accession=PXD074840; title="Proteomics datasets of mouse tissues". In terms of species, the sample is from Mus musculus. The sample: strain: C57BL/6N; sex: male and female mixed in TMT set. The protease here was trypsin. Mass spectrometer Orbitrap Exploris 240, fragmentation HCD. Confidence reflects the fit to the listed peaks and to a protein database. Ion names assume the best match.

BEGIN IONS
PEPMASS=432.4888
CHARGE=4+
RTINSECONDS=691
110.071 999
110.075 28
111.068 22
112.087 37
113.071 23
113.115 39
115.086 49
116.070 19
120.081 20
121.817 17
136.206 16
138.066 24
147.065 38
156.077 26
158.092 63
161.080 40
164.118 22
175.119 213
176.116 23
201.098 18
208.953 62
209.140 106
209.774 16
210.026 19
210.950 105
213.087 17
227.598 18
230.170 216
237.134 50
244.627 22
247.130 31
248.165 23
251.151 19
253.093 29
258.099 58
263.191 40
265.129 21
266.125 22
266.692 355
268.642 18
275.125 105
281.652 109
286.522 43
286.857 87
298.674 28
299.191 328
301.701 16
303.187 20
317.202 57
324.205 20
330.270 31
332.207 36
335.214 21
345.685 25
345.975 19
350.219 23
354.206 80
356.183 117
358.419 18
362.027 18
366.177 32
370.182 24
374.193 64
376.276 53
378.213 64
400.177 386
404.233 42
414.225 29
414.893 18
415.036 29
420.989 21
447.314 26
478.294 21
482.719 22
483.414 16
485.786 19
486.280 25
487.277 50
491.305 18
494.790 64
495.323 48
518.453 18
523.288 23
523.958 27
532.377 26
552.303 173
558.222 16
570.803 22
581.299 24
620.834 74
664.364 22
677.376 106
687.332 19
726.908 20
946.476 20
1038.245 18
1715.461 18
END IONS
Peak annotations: 175.119 [y1]; 532.377 [y2]; 266.692 [y2²⁺]; 324.205 [y3²⁺]; 494.790 [y6²⁺]; 552.303 [y7²⁺]; 620.834 [y8²⁺]; 414.225 [y8³⁺]; 677.376 [y9²⁺]; 726.908 [y10²⁺]; 275.125 [b2]; 138.066 [b2²⁺]; 374.193 [b3]; 487.277 [b4]; 370.182 [b6²⁺]; 158.092 [y1-NH3]; 485.786 [y6-H2O²⁺]; 486.280 [y6-NH3²⁺]; 356.183 [b3-H2O]; 482.719 [b8-NH3²⁺]; 209.140 [internal HV-CO]; 237.134 [internal HV]; 251.151 [internal LH]; 253.093 [internal HD]; 350.219 [internal HVL]; 366.177 [internal LHD]; 110.071 [Imm-H]; 112.087 [Imm-R-NH3]; 230.170 [cleaved tag]
Peptide: HHVLHDQNVDK(+229.16)R - confident
Formula: C71[13C]4H120N25[15N]O21
Intensity explained: 53%
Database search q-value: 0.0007
From protein: 2-oxoglutarate dehydrogenase complex component E1 (Ogdh, Q60597)
Location: 687-698
Species: Mus musculus